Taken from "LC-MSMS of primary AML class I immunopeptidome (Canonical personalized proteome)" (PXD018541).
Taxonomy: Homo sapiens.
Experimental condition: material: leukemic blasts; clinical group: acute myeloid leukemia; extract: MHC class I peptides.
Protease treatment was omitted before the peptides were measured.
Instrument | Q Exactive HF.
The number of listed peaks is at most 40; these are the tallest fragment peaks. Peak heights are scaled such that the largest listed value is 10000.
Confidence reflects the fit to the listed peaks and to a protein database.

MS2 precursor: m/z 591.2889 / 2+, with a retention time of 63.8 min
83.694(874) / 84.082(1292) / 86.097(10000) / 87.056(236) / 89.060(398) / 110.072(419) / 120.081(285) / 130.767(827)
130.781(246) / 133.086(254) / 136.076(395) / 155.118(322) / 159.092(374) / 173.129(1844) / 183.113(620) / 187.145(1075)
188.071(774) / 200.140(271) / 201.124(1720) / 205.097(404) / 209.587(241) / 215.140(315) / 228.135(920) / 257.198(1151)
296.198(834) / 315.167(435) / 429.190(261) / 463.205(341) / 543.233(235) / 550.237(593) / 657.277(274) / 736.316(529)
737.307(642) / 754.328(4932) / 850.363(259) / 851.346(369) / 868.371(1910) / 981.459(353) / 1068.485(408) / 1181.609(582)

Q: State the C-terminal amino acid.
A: Tryptophan (W)

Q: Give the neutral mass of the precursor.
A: 1180.563 Da, which is the difference m/z − 1.00728 multiplied by 2.

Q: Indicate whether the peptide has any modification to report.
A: No, none.

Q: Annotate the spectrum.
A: 205.10 y1 +W, 429.19 y3 +HS, 543.23 y4 +N, 657.28 y5 +N, 754.33 y6 +P, 868.37 y7 +N, 981.46 y8 +I, 1068.49 y9 +S, 201.12 b2 +LS, 736.32 y6-H2O, 737.31 y6-NH3, 850.36 y7-H2O, 851.35 y7-NH3, 183.11 b2-H2O, 296.20 b3-H2O, 173.13 a2, 200.14 int. IN-CO, 228.14 int. IN, 315.17 int. SIN, 463.21 int. PNNH, 550.24 int. PNNHS, 86.10 imm. L/I, 87.06 imm. N, 110.07 imm. H, 159.09 imm. W

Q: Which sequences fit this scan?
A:
- LSINPNNHSW, confident

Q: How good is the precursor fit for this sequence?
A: m/z (calc) = 591.2885; error = +0.6 ppm.